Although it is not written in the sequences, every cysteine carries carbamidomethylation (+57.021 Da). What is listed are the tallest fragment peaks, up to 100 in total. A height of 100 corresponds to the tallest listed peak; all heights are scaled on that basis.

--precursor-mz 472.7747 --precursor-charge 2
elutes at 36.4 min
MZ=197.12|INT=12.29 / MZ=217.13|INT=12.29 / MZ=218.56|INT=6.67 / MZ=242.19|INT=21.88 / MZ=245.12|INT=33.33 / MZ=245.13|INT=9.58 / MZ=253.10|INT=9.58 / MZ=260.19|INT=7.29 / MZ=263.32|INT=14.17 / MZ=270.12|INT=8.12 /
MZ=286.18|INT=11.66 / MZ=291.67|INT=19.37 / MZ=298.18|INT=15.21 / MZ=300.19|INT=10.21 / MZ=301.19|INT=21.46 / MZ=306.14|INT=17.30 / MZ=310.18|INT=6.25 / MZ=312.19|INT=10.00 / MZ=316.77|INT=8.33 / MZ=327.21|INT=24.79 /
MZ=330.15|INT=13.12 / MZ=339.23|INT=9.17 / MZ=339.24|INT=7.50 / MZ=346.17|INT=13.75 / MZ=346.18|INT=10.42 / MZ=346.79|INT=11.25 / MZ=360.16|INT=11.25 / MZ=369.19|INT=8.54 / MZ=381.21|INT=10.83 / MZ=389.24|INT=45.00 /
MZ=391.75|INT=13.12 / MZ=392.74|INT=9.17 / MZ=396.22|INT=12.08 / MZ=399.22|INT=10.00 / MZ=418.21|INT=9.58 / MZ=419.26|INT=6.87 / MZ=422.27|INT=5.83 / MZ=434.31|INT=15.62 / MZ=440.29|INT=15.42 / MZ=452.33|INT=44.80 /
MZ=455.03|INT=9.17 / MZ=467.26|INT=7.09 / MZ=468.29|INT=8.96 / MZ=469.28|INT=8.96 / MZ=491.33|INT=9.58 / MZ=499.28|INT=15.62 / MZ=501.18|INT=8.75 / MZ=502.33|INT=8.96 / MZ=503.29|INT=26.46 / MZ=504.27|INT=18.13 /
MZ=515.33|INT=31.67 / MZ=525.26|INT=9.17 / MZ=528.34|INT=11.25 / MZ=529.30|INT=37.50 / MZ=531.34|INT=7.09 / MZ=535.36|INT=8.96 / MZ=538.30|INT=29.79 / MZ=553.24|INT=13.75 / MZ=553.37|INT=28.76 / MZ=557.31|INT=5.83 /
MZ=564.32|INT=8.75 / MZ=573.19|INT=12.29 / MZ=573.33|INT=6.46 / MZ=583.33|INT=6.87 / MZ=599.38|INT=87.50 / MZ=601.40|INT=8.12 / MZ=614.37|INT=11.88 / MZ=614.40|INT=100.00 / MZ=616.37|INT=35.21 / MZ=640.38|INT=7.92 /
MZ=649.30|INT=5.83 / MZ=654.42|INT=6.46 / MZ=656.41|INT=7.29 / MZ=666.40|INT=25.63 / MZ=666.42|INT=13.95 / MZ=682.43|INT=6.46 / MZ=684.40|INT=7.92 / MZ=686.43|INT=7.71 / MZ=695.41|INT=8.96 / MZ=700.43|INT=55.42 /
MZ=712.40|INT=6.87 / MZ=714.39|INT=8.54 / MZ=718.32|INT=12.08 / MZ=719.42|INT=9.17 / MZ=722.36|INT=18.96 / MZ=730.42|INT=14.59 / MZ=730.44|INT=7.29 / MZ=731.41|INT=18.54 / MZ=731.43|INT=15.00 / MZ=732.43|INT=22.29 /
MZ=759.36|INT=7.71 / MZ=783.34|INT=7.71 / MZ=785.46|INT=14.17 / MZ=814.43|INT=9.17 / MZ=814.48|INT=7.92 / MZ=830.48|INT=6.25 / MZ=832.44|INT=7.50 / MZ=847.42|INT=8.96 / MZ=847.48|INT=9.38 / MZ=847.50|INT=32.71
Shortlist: {"PFTPIKLE": "98%"}
Modified residues: none
Calculated monoisotopic mass: 943.5379 Da
Error: -3.2 ppm
Backbone bonds with an ion: 6 of 7
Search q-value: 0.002
Source protein: 6-phosphogluconolactonase (pgl, Q9A6N1)
Protein's organism: Caulobacter vibrioides
Fragment matches: 217.13 is a2, 245.13 is b2, 300.19 is y5 2+, 339.24 is int PIK, 346.18 is b3, 389.24 is y3, 440.29 is int TPIK, 452.33 is int PIKL, 502.33 is y4, 538.30 is b5-H2O, 599.38 is y5, 666.40 is b6-H2O, 684.40 is b6, 700.43 is y6, 830.48 is y7-NH3, 847.50 is y7

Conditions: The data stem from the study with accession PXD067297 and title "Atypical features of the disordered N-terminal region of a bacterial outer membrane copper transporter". Sample from Caulobacter vibrioides NA1000. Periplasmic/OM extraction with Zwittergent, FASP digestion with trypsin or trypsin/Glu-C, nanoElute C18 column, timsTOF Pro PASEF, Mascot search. Recorded for this sample: strain: NA1000; medium: PYE. The peptides come from proteins digested with trypsin. The spectra were recorded on timsTOF Pro.